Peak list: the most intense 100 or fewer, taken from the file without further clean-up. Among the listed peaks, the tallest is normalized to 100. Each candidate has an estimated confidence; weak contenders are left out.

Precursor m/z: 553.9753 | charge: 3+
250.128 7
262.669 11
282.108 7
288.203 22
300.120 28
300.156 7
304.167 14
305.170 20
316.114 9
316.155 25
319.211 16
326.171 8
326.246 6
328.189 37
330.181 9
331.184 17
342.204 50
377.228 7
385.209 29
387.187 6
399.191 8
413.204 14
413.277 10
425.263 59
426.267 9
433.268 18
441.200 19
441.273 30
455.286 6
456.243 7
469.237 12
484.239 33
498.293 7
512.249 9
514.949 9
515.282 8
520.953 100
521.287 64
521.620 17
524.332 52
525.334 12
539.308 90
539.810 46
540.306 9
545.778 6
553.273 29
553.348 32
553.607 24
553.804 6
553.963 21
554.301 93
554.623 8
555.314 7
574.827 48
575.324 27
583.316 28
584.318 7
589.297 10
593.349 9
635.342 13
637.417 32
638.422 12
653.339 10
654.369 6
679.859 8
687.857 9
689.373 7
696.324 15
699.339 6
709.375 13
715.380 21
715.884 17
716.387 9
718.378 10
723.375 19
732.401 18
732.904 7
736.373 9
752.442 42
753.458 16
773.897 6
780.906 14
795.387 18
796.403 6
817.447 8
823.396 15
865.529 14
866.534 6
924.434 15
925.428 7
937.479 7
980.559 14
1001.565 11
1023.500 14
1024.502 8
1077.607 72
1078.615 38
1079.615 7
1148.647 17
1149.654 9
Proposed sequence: VPSDIAPDLDLVHLR
Posterior probability: 0.99
Not ruled out: n/a
PTMs: none; Elemental formula: C74H122N20O23; Error: +2.9 ppm; Bond coverage: 12 of 14; From protein: TPR domain protein (MXAN_4627, Q1D3I0); Organism: Myxococcus xanthus; Precursor neutral mass: 1658.904 Da
Assignments: 288.20 y2, 425.26 y3, 524.33 y4, 262.67 y4^2+, 637.42 y5, 319.21 y5^2+, 752.44 y6, 865.53 y7, 433.27 y7^2+, 980.56 y8, 1077.61 y9, 539.31 y9^2+, 1148.65 y10, 574.83 y10^2+, 732.40 y13^2+, 520.95 y14^3+, 399.19 b4, 583.32 b6, 795.39 b8, 1023.50 b10, 555.31 a6, 282.11 int(PSD-H2O), 300.12 int(PSD), 300.16 int(DIA), 326.17 int(PDL), 328.19 int(DLV), 342.20 int(LDL), 387.19 int(SDIA), 413.20 int(PSDI), 441.20 int(PDLD), 441.27 int(LDLV), 484.24 int(PSDIA), 426.27 y3 M+1, 521.29 y14^3+ M+1, 521.62 y14^3+ M+2, 525.33 y4 M+1, 539.81 y9^2+ M+1, 540.31 y9^2+ M+2, 575.32 y10^2+ M+1, 584.32 b6 M+1, 638.42 y5 M+1, 732.90 y13^2+ M+1, 866.53 y7 M+1, 1024.50 b10 M+1, 1078.62 y9 M+1, 1079.62 y9 M+2, 1149.65 y10 M+1

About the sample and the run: The material is from Myxococcus xanthus DK 1622. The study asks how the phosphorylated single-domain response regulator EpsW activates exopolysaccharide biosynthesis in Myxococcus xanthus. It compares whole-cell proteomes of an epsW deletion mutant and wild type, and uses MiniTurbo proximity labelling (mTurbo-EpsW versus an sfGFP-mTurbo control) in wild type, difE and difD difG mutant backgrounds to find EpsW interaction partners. Sample conditions: strain: DK1622 background; material: cells. The proteins had been digested by trypsin. The spectra come from Orbitrap Exploris 480, and fragmentation was by HCD.